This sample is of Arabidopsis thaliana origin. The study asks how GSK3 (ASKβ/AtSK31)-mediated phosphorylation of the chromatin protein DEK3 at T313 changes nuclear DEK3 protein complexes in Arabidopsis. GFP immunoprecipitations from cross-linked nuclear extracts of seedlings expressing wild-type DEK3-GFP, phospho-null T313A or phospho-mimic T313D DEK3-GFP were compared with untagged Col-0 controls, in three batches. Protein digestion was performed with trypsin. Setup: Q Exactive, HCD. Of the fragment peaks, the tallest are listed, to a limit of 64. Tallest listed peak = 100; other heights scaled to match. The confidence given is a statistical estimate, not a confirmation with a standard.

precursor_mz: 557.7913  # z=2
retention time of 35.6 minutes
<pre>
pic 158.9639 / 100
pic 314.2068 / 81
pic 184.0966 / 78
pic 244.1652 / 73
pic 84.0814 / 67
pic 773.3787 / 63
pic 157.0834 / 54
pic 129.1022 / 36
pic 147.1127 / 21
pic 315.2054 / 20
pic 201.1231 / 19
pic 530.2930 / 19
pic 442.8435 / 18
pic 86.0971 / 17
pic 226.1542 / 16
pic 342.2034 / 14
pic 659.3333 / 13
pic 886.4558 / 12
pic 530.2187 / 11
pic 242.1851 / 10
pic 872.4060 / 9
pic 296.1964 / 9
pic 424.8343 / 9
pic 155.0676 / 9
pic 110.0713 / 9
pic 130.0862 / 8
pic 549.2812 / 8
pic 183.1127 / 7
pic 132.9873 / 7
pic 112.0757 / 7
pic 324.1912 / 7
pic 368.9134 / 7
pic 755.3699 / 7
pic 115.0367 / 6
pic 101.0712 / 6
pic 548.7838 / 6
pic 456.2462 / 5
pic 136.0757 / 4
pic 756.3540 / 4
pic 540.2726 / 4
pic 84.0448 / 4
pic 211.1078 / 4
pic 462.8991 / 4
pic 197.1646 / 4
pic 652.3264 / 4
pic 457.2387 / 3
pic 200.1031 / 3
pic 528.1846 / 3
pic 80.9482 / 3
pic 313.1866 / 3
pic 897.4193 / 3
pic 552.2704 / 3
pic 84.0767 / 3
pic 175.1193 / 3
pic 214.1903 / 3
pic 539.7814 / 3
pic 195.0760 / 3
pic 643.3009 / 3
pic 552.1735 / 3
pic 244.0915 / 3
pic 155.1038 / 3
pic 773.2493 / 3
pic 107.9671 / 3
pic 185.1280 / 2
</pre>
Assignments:
  314.2068 a2
  244.1652 y2
  84.0814 imm. K-NH3
  773.3787 y7
  129.1022 y1-H2O
  147.1127 y1
  315.2054 y3
  201.1231 a1
  530.2930 y5
  86.0971 imm. L/I
  226.1542 y2-H2O
  342.2034 b2
  659.3333 y6
  886.4558 y8
  130.0862 y1-NH3
  549.2812 parent-NH3^2+
  324.1912 b2-H2O
  755.3699 y7-H2O
  101.0712 imm. Q
  548.7838 parent-H2O^2+
  456.2462 b3
  756.3540 y7-NH3
  84.0448 imm. E-H2O
  200.1031 int QA
  244.0915 int NE
Likeliest peptide: K[Succinyl]LNESQAPK, 90%
Mods: succinylation on K1
Chemical formula: C47H79N13O18
Theoretical neutral mass: 1113.5666 Da
Share of listed intensity explained: 56%
Bonds covered: 7 of 8
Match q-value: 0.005
From protein: Immunoglobulin G-binding protein A (spa, P38507)
Taxon: Staphylococcus aureus
Order taken from the database: S5-Q6